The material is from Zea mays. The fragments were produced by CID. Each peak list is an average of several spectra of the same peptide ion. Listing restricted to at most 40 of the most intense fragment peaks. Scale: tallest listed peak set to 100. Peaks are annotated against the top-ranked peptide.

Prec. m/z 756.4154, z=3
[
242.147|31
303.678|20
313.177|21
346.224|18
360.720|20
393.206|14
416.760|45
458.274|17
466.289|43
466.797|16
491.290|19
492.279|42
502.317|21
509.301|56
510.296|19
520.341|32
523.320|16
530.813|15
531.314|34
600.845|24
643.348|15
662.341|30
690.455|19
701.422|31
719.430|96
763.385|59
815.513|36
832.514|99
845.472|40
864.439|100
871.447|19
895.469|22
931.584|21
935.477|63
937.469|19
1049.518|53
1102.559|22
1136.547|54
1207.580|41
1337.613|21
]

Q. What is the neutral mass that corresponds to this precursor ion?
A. Take the m/z, subtract 1.00728, multiply what remains by 3, and you get 2266.224 Da.

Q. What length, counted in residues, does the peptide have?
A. Length: 21 residues.

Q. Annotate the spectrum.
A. y4 (502.317) | y5 (662.341) | y6 (763.385) | y7 (864.439) | y8 (935.477) | y9 (1049.518) | y10 (1136.547) | y11 (1207.580) | b2 (242.147) | b3 (313.177) | b5 (509.301) | b7 (719.430) | b8 (832.514) | b9 (931.584) | y16-NH3^2 (871.447) | b4-NH3 (393.206) | b5-H2O (491.290) | b5-NH3 (492.279) | b7-H2O (701.422) | PVPII internal (520.341) | b5 M+1 (510.296)

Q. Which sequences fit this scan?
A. QIAPVPIIVEASNATTC[Carbamidomethyl]ELLK, probability 99%

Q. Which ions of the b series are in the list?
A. b2, b3, b5, b7, b8 and b9.

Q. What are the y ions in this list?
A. y4, y5, y6, y7, y8, y9, y10 and y11.